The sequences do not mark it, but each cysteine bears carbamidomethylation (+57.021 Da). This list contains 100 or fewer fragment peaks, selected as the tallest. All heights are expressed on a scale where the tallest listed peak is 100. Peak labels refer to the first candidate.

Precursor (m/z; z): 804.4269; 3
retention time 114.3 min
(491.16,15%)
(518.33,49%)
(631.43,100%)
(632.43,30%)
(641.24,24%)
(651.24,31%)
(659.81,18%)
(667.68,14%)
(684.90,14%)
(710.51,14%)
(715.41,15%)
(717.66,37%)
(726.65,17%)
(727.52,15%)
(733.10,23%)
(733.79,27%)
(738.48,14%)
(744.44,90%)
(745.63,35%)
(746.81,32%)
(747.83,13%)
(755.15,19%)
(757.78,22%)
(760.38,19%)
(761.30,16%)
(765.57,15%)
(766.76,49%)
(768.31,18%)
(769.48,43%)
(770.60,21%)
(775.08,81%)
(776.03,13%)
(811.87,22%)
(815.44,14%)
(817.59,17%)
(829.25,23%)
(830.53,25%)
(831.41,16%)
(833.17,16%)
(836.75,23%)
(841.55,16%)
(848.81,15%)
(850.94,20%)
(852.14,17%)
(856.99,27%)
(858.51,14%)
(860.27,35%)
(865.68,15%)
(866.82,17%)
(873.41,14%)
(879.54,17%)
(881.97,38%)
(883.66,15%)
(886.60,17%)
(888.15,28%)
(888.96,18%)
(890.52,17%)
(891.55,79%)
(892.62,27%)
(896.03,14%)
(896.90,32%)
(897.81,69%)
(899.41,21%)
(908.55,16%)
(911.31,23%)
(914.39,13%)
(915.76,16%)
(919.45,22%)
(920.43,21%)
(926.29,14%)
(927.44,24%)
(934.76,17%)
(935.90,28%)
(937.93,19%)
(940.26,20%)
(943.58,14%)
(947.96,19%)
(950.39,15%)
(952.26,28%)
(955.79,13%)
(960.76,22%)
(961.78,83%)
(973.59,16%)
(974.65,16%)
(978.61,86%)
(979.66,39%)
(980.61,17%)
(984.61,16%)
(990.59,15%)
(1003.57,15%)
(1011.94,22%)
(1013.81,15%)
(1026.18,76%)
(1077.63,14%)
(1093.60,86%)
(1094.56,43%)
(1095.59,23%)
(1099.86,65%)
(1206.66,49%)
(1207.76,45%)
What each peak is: {"518.33": "y4", "631.43": "y5 +I", "744.44": "y6 +L", "891.55": "y7 +F", "978.61": "y8 +S", "1093.60": "y9 +D", "1206.66": "y10 +L", "896.90": "y15++", "491.16": "b4", "919.45": "b7 +KWN", "717.66": "b12++", "632.43": "y5 13C", "745.63": "y6 13C", "892.62": "y7 13C", "979.66": "y8 13C", "1094.56": "y9 13C", "1207.76": "y10 13C"}
Candidates:
  DVFEKWNTGKLDSFLIEITR | 0.99
Modified residues: none
Formula: C111H171N27O33
Calculated monoisotopic mass: 2410.2533 Da
Mass error: +2.3 ppm
Share of listed intensity explained: 31%
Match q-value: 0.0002
Species: Schizosaccharomyces pombe
Observed mass: 2410.259 Da
Residues whose order the peaks leave open: D1-E4, W6-N7, T8-K10, E17-R20

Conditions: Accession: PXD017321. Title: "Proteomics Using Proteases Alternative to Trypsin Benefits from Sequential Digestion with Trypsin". Organism(s): Schizosaccharomyces pombe OY26. Experimental condition: strain: oy26; material: whole cell lysate; extract: in-gel digest with AspN. Digestion protease: Asp-N. Instrument = LTQ Orbitrap Elite; fragmentation = CID. MS2 resolution: low (0.5 m/z tolerance).